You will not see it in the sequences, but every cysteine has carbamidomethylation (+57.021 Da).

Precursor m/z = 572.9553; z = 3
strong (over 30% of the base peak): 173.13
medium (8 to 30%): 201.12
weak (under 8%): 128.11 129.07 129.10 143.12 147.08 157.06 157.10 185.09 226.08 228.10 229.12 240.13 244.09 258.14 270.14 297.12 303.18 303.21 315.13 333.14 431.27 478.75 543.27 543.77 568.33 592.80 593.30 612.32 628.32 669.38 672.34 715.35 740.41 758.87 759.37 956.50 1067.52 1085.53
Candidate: SLSSSAVESEATHQRK
Estimated probability: 99%
Formula: C69H117N23O28; Calculated monoisotopic mass: 1715.8438 Da; Mass error: +0.1 ppm; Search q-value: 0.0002; Protein match: DNA repair protein RAD52 homolog (RAD52, P43351); Location: 243-258; Precursor neutral mass: 1715.844 Da; Order not fixed by the main ion series: S1-L2, S9-E10, R15-K16
Assigned peaks:
y1-H2O 129.10
a2 173.13
b2 201.12
internal VE 229.12
internal SAV-H2O 240.13
internal SAV 258.14
b3-H2O 270.14
y2 303.21
internal SSSA 333.14
y3 431.27
y8²⁺ 478.75
y9²⁺ 543.27
y9²⁺+i 543.77
y4 568.33
y10²⁺ 592.80
y10²⁺+i 593.30
y11²⁺ 628.32
y5 669.38
y13²⁺ 715.35
y6 740.41
y14²⁺ 758.87
y14²⁺+i 759.37
y8 956.50
y9-H2O 1067.52
y9 1085.53

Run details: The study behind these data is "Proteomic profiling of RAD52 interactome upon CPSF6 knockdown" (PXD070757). The origin of the sample is Homo sapiens. Recorded for this sample: strain: HEK293T; material: cells; genotype: control shRNA; treatment: RAD52-FLAG bait; extract: anti-FLAG immunoprecipitation. Proteolysis: trypsin. Instrument: Q Exactive (fragmentation by HCD).